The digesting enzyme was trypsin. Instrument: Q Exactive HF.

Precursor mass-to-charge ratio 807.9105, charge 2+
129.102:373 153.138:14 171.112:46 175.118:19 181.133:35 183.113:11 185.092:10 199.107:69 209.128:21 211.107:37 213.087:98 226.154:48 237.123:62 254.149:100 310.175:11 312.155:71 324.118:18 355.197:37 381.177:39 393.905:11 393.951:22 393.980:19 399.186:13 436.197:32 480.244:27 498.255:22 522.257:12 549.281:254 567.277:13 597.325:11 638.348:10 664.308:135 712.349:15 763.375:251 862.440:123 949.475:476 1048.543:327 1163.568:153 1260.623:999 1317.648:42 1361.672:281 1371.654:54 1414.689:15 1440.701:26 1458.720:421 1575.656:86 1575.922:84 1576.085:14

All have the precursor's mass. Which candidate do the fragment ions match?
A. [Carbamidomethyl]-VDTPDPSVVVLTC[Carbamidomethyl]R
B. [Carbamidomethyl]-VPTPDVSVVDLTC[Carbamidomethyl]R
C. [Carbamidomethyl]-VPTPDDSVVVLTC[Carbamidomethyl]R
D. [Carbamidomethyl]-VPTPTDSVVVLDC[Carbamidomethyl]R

Option: B; peptide: [Carbamidomethyl]-VPTPDVSVVDLTC[Carbamidomethyl]R.

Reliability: probable
Fragment matches:
129.10: a1
171.11: int(PT-CO)
175.12: y1
185.09: int(PD-CO)
199.11: int(PT)
213.09: int(PD)
226.15: a2
254.15: b2
312.16: int(PDV)
355.20: b3
399.19: int(PDVS)
436.20: y3
498.26: int(PDVSV)
549.28: y4
567.28: b5
597.33: int(PDVSVV)
664.31: y5
763.38: y6
862.44: y7
949.48: y8
1048.54: y9
1163.57: y10
1260.62: y11
1361.67: y12
1440.70: b13
1458.72: y13